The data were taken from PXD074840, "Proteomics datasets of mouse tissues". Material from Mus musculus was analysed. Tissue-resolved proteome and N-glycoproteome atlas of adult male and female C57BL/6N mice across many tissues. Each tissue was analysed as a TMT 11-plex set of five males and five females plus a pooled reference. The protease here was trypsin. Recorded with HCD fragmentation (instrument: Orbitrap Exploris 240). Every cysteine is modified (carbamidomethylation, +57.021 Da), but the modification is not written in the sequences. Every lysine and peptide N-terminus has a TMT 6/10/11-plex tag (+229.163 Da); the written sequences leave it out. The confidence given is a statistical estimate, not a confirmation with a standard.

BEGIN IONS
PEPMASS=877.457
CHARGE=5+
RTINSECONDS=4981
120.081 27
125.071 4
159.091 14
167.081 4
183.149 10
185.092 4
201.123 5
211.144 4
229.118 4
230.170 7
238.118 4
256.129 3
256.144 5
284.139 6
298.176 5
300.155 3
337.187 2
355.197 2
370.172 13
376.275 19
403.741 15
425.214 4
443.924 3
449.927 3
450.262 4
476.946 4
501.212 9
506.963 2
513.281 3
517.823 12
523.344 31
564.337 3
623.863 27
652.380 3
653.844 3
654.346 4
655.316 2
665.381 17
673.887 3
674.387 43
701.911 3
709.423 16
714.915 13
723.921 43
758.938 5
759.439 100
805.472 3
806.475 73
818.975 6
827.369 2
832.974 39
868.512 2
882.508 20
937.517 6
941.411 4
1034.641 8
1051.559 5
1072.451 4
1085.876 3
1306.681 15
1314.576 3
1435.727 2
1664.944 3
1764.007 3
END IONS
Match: KIGYNPDTVAFVPISGWNGDNMLEPSANMPWFK - highly likely, 90%
Modifications: only the fixed ones
Formula: C194[13C]12H307N44[15N]3O54S2
Theoretical neutral mass: 4382.2477 Da
Intensity explained: 89%
Bond coverage: 15 of 32
Protein's organism: Mus musculus
Order not fixed by the main ion series: K1-N5, P6-D7, P13-L23, P25-A27
Assigned peaks: 376.275 [y1] | 523.344 [y2] | 709.423 [y3] | 806.475 [y4] | 403.741 [y4^2] | 937.517 [y5] | 1051.559 [y6] | 1306.681 [y9] | 653.844 [y9^2] | 1435.727 [y10] | 1034.641 [b5] | 517.823 [b5^2] | 623.863 [b7^2] | 674.387 [b8^2] | 723.921 [b9^2] | 759.439 [b10^2] | 1664.944 [b11] | 832.974 [b11^2] | 1764.007 [b12] | 882.508 [b12^2] | 665.381 [b8-H2O^2] | 714.915 [b9-H2O^2] | 167.081 [internal-PS-H2O] | 183.149 [internal-PI-CO] | 185.092 [internal-PS] | 201.123 [internal-TV] | 211.144 [internal-PI] | 238.118 [internal-PSA-H2O] | 256.129 [internal-PSA] | 256.144 [internal-PW-CO] | 284.139 [internal-PW] | 298.176 [internal-PIS] | 355.197 [internal-PISG] | 370.172 [internal-PSAN] | 501.212 [internal-PSANM] | 655.316 [internal-PISGWN] | 120.081 [imm. F] | 159.091 [imm. W] | 230.170 [intact tag] | 654.346 [y9^2 isotope]